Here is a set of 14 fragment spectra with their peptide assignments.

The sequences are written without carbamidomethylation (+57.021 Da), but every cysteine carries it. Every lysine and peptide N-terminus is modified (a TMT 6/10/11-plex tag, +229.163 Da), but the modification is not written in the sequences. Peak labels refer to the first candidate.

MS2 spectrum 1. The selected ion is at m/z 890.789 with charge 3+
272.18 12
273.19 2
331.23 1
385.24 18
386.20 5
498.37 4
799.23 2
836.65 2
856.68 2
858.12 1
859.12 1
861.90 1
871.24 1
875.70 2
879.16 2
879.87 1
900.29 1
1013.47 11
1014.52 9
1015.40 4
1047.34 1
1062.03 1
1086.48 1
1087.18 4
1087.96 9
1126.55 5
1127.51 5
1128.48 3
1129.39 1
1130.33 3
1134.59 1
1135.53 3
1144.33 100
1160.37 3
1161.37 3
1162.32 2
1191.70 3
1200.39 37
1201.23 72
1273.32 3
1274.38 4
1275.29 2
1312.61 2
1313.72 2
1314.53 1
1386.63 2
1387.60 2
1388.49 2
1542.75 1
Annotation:
* 272.18 = y2
* 385.24 = y3
* 498.37 = y4
* 1013.47 = b7
* 1126.55 = b8
* 1312.61 = b10
* 1087.18 = b17^2
* 1200.39 = b19^2
* 386.20 = y3 isotope
* 1014.52 = b7 isotope
* 1313.72 = b10 isotope
Likeliest peptide: TPEELTILGETQEEEDEILPR - probable
Modifications: only the fixed ones
Theoretical neutral mass: 2669.3486 Da
Intensity explained: 30%
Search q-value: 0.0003
From protein: H(+)/Cl(-) exchange transporter 6 (Clcn6, O35454)
Neutral mass: 2669.345 Da

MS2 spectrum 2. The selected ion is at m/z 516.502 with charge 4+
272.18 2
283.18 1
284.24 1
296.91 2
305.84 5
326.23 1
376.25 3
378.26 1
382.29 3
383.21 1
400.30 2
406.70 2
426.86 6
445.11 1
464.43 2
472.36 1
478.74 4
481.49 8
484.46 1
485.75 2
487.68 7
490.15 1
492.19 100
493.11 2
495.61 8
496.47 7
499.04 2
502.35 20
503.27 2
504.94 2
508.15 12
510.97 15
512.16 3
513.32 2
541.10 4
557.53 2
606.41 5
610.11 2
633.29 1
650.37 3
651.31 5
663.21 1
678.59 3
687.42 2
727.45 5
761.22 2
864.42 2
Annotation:
* 376.25 = y1
* 305.84 = y3^2
* 426.86 = y6^2
* 687.42 = y10^2
* 557.53 = b7-98^2
* 492.19 = parent-98^4
Likeliest peptide: RHS(ph)YENDGGQPHK - probable
Modifications: phosphorylation on S3
Theoretical neutral mass: 2061.9787 Da
Intensity explained: 44%
From protein: Nuclear cap-binding protein subunit 1 (Ncbp1, Q3UYV9)
Neutral mass: 2061.979 Da

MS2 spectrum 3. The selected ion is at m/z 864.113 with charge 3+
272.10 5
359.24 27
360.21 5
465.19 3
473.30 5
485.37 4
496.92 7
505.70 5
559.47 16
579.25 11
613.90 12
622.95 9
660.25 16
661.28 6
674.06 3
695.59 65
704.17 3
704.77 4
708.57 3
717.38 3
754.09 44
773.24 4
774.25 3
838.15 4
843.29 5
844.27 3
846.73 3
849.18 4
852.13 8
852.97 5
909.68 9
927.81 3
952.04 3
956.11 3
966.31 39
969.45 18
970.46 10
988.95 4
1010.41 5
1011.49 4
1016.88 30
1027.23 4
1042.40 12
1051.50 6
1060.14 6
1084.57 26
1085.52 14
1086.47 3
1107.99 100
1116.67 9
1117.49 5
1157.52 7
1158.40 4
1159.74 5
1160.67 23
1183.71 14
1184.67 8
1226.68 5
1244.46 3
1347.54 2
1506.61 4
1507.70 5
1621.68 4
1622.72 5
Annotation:
* 272.10 = y2
* 559.47 = y5
* 660.25 = y6
* 773.24 = y7
* 969.45 = y9
* 485.37 = y9^2
* 1084.57 = y10
* 1183.71 = y11
* 674.06 = y12^2
* 717.38 = y13^2
* 1010.41 = b7
* 1157.52 = b8
* 579.25 = b8^2
* 1244.46 = b9
* 622.95 = b9^2
* 1506.61 = b11
* 754.09 = b11^2
* 1621.68 = b12
* 909.68 = b14^2
* 966.31 = b15^2
* 1016.88 = b16^2
* 1060.14 = b17^2
* 1226.68 = b9-18
* 695.59 = b10-18^2
* 359.24 = y3 or b1
* 1116.67 = y20^2 or b18^2
* 661.28 = y6 isotope
* 970.46 = y9 isotope
* 1085.52 = y10 isotope
* 1158.40 = b8 isotope
* 1184.67 = y11 isotope
Likeliest peptide: ETTQYSAFSYVDPVITSISPR - confident
Modifications: only the fixed ones
Theoretical neutral mass: 2589.3165 Da
Intensity explained: 61%
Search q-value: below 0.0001
From protein: Hepatocyte growth factor receptor (Met, P16056)
Neutral mass: 2589.317 Da

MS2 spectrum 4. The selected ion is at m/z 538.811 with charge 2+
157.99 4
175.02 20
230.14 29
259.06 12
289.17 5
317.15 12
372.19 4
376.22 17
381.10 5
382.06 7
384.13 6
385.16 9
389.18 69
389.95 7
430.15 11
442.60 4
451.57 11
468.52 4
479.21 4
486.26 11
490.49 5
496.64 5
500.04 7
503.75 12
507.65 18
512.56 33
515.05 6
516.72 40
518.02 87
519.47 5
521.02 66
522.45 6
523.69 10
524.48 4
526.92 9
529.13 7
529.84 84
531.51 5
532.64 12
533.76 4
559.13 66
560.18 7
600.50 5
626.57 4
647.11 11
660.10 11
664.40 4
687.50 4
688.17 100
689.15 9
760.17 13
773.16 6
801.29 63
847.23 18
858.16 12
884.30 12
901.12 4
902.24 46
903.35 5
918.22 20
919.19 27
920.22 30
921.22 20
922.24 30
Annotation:
* 175.02 = y1
* 389.18 = y3
* 518.02 = y4
* 647.11 = y5
* 760.17 = y6
* 317.15 = b1
* 430.15 = b2
* 559.13 = b3
* 688.17 = b4
* 801.29 = b5
* 902.24 = b6
* 157.99 = y1-17
* 259.06 = y2-17
* 500.04 = y4-18
* 884.30 = b6-18
* 289.17 = a1
* 529.84 = parent-18^2
* 560.18 = b3 isotope
* 689.15 = b4 isotope
* 903.35 = b6 isotope
Likeliest peptide: SLEELTR - probable
Modifications: only the fixed ones
Theoretical neutral mass: 1075.6076 Da
Intensity explained: 54%
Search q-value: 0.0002
Neutral mass: 1075.607 Da

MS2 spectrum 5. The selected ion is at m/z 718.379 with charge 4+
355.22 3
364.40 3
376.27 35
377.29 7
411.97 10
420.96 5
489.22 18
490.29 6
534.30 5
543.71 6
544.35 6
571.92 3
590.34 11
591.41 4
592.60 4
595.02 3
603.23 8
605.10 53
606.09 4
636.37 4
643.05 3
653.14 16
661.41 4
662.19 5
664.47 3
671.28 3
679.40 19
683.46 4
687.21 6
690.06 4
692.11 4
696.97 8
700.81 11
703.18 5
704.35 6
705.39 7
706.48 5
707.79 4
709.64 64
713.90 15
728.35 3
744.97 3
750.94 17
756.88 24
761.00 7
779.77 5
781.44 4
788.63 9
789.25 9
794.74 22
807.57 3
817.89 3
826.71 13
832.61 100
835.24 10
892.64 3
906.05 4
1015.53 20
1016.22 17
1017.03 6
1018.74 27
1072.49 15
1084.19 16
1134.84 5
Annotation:
* 376.27 = y1
* 489.22 = y2
* 603.23 = y3
* 704.35 = y4
* 835.24 = y5
* 707.79 = b10^2
* 832.61 = b12^2
* 1018.74 = b15^2
* 1084.19 = b16^2
* 713.90 = parent-18^4
* 377.29 = y1 isotope
* 490.29 = y2 isotope
Likeliest peptide: LEEQLNDLTELHQNEMTNLK - probable
Modifications: only the fixed ones
Theoretical neutral mass: 2869.4897 Da
Intensity explained: 34%
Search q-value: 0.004
From protein: Transmembrane and coiled-coil domains protein 2 (Tmcc2, Q80W04)
Neutral mass: 2869.487 Da

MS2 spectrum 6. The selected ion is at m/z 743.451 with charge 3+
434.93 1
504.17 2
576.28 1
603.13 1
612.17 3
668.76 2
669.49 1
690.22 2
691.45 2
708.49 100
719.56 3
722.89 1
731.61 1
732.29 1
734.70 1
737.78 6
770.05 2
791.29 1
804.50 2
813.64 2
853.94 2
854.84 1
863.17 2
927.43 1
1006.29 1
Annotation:
* 504.17 = y2
* 690.22 = y4
* 612.17 = b7^2
* 719.56 = b9^2
Likeliest peptide: KIPAPWANTTSVQK - confident
Modifications: only the fixed ones
Theoretical neutral mass: 2227.3297 Da
Intensity explained: 8%
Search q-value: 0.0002
From protein: PI-PLC X domain-containing protein 2 (Plcxd2, B2RXA1)
Neutral mass: 2227.331 Da

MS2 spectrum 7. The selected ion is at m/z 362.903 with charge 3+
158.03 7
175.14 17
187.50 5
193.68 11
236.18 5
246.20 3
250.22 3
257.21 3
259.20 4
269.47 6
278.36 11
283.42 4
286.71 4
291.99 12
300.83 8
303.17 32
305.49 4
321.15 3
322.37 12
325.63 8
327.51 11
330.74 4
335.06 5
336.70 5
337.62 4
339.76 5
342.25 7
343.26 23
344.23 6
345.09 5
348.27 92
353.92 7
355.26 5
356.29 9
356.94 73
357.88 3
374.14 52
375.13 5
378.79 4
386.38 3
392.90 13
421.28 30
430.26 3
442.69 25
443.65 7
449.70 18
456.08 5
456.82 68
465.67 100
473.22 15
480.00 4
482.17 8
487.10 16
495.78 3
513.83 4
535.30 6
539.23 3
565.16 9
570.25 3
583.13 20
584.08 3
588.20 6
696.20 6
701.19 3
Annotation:
* 175.14 = y1
* 246.20 = y2
* 303.17 = y3
* 374.14 = y4
* 487.10 = y5
* 386.38 = b1
* 193.68 = b1^2
* 392.90 = b5^2
* 421.28 = b6^2
* 456.82 = b7^2
* 348.27 = b4-18^2
* 356.94 = parent-18^3
* 375.13 = y4 isotope
Likeliest peptide: RLTLAGAR - confident
Modifications: only the fixed ones
Theoretical neutral mass: 1085.6872 Da
Intensity explained: 48%
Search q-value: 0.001
From protein: Neurocan core protein (Ncan, P55066)
Neutral mass: 1085.687 Da

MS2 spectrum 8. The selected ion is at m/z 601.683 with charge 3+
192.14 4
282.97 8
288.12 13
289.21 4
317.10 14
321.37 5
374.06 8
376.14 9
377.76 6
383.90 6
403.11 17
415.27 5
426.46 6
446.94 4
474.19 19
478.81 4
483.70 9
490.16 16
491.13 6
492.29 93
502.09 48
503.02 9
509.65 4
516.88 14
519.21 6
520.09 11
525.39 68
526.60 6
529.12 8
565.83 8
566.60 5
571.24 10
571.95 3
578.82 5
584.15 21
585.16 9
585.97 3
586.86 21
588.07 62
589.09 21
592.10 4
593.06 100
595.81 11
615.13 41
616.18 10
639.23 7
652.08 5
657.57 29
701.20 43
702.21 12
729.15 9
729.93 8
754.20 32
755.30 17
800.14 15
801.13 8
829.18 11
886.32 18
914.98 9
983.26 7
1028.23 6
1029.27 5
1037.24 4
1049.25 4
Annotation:
* 376.14 = y1
* 490.16 = y2
* 383.90 = y4^2
* 525.39 = y6^2
* 754.20 = b4
* 426.46 = b5^2
* 519.21 = b6^2
* 657.57 = b8^2
* 595.81 = parent-18^3
* 491.13 = y2 isotope
* 755.30 = b4 isotope
Likeliest peptide: QWPIPWYLNK - probable
Modifications: only the fixed ones
Theoretical neutral mass: 1802.0285 Da
Intensity explained: 20%
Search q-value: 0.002
From protein: Large ribosomal subunit protein uL29m (Mrpl47, Q8K2Y7)
Neutral mass: 1802.027 Da

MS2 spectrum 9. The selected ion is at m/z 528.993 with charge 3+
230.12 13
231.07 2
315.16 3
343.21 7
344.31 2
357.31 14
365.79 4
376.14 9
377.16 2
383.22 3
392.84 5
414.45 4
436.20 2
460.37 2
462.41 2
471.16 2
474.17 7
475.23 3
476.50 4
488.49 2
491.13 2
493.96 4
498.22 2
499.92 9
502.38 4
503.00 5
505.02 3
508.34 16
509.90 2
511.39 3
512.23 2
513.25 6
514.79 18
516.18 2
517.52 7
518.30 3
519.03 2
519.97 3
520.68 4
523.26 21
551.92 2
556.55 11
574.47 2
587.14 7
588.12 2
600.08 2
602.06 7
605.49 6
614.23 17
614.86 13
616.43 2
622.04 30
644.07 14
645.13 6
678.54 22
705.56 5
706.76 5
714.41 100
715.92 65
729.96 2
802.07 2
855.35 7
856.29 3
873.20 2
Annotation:
* 376.14 = y1
* 499.92 = y7^2
* 556.55 = y8^2
* 622.04 = y9^2
* 343.21 = b1
* 474.17 = b2
* 855.35 = b6
* 315.16 = a1
* 523.26 = parent-18^3
* 377.16 = y1 isotope
* 475.23 = b2 isotope
* 856.29 = b6 isotope
Likeliest peptide: LMLGPNPTRK - confident
Modifications: only the fixed ones
Theoretical neutral mass: 1583.9587 Da
Intensity explained: 21%
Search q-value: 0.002
From protein: RIKEN cDNA 2410002F23 gene (2410002F23Rik, Q3TE80)
Neutral mass: 1583.957 Da

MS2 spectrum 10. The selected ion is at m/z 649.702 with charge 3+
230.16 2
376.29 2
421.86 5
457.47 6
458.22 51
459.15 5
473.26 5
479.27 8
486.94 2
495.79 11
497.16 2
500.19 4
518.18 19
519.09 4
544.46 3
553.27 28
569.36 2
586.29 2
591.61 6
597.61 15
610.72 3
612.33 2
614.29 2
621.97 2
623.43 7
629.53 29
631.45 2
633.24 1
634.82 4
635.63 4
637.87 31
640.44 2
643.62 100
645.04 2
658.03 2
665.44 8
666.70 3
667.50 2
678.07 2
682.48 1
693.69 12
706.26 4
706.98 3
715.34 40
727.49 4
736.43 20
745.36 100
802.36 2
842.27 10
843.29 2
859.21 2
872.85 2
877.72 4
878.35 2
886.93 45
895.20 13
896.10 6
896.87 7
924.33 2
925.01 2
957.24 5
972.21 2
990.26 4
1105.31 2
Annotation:
* 518.18 = y4
* 990.26 = y6
* 495.79 = y6^2
* 610.72 = y8^2
* 745.36 = y10^2
* 458.22 = b2
* 727.49 = b4
* 842.27 = b5
* 421.86 = b5^2
* 957.24 = b6
* 479.27 = b6^2
* 658.03 = b7^2
* 715.34 = b8^2
* 886.93 = b11^2
* 500.19 = y4-18
* 736.43 = y10-18^2
* 553.27 = y7^2 or b3-18
* 643.62 = parent-18^3
* 459.15 = b2 isotope
* 519.09 = y4 isotope
* 843.29 = b5 isotope
Likeliest peptide: LDLRDDKDTIER - confident
Modifications: only the fixed ones
Theoretical neutral mass: 1946.0838 Da
Intensity explained: 69%
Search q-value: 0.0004
From protein: Ras-related C3 botulinum toxin substrate 3 (Rac3, P60764)
Neutral mass: 1946.084 Da

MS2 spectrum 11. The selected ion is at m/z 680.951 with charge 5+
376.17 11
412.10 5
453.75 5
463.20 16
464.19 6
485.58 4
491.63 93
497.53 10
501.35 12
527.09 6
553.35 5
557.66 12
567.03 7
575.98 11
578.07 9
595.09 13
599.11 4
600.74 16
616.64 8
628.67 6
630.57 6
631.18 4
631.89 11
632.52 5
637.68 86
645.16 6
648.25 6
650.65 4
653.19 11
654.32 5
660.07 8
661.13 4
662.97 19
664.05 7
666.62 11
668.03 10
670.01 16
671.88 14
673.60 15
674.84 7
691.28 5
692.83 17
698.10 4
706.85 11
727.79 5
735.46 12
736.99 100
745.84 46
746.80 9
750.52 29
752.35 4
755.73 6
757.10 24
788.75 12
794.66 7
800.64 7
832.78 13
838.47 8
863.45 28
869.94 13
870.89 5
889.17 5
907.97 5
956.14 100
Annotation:
* 376.17 = y1
* 463.20 = y2
* 575.98 = y9^2
* 745.84 = y13^2
* 691.28 = b4
* 692.83 = b9^2
* 750.52 = b10^2
* 863.45 = b12^2
* 956.14 = b14^2
* 736.99 = y13-18^2
* 464.19 = y2 isotope
Likeliest peptide: NIFSFYLNRDPEGQPGGELMLGGTDSK - probable
Modifications: only the fixed ones
Theoretical neutral mass: 3399.7175 Da
Intensity explained: 37%
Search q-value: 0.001
Neutral mass: 3399.719 Da

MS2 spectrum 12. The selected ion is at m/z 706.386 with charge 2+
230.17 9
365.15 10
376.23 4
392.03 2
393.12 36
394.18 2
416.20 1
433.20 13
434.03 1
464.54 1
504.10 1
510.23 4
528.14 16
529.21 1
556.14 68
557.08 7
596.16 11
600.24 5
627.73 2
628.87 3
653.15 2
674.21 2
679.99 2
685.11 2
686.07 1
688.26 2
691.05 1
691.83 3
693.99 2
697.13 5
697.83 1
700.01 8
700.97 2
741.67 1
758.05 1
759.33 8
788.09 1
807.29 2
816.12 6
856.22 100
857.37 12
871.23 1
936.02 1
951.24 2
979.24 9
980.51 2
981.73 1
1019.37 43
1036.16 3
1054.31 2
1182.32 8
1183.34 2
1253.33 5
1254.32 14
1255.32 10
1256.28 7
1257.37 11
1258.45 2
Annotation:
* 376.23 = y1
* 433.20 = y2
* 596.16 = y3
* 759.33 = y4
* 856.22 = y5
* 1019.37 = y6
* 510.23 = y6^2
* 393.12 = b1
* 556.14 = b2
* 653.15 = b3
* 816.12 = b4
* 979.24 = b5
* 1036.16 = b6
* 365.15 = a1
* 528.14 = a2
* 394.18 = b1 isotope
* 434.03 = y2 isotope
* 557.08 = b2 isotope
* 857.37 = y5 isotope
Likeliest peptide: YYPYYGK - confident
Modifications: only the fixed ones
Theoretical neutral mass: 1410.7589 Da
Intensity explained: 73%
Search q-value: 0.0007
Neutral mass: 1410.757 Da

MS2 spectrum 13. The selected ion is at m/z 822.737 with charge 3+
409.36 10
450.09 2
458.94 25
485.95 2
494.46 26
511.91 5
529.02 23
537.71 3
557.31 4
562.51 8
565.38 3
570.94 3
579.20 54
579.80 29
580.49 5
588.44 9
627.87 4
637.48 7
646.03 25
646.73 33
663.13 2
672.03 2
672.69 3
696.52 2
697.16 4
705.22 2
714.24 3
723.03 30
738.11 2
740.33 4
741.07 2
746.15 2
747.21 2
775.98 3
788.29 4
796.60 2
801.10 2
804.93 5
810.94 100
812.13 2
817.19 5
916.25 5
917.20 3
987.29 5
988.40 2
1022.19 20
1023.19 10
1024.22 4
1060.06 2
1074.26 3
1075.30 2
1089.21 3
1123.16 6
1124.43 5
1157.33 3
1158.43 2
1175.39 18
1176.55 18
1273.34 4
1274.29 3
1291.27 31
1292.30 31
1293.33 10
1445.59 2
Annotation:
* 1022.19 = y9
* 1123.16 = y10
* 1291.27 = y12
* 646.73 = y12^2
* 696.52 = y13^2
* 740.33 = y14^2
* 746.15 = b5
* 817.19 = b6
* 916.25 = b7
* 987.29 = b8
* 1074.26 = b9
* 1175.39 = b10
* 723.03 = b13^2
* 1273.34 = y12-18
* 1157.33 = b10-18
* 588.44 = y11-18^2 or b10^2
* 917.20 = b7 isotope
* 988.40 = b8 isotope
* 1023.19 = y9 isotope
* 1075.30 = b9 isotope
* 1292.30 = y12 isotope
Likeliest peptide: VTTTNAVASTPATPTCEDASSR - probable
Modifications: only the fixed ones
Theoretical neutral mass: 2465.1907 Da
Intensity explained: 35%
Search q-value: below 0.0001
From protein: DDB1- and CUL4-associated factor 5 (Dcaf5, Q80T85)
Neutral mass: 2465.189 Da

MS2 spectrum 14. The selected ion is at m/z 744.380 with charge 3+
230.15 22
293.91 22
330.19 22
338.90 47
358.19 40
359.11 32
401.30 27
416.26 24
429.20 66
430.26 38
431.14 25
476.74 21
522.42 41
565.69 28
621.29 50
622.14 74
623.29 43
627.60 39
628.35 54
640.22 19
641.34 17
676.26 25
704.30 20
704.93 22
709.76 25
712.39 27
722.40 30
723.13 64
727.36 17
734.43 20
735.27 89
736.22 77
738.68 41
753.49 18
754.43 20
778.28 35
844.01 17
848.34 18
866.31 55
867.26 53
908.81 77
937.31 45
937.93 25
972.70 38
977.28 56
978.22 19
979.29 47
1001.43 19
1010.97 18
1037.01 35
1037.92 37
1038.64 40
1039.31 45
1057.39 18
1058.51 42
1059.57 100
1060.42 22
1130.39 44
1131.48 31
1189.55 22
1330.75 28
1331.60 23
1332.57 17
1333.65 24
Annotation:
* 416.26 = y3
* 676.26 = y5
* 338.90 = y5^2
* 977.28 = y8
* 937.31 = y16^2
* 293.91 = b3^2
* 522.42 = b7^2
* 704.93 = b11^2
* 778.28 = b12^2
* 844.01 = b13^2
* 908.81 = b14^2
* 972.70 = b15^2
* 753.49 = b5-17
* 1333.65 = b10-18
* 738.68 = parent-18^3
* 978.22 = y8 isotope
Likeliest peptide: EARPSICPNPGFMEQLR - confident
Modifications: only the fixed ones
Theoretical neutral mass: 2230.1190 Da
Intensity explained: 24%
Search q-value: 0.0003
From protein: Dual specificity protein phosphatase 19 (Dusp19, Q8K4T5)
Neutral mass: 2230.118 Da

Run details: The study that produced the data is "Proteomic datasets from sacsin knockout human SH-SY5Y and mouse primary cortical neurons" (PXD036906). Species sampled: Mus musculus. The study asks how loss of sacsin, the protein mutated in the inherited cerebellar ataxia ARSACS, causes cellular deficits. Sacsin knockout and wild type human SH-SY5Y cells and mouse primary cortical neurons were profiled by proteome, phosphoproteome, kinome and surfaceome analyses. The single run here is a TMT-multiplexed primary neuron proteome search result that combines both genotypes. Cleavage enzyme: trypsin. Ion dissociation was performed by CID. Fragment masses are of low resolution, good to about 0.5 m/z.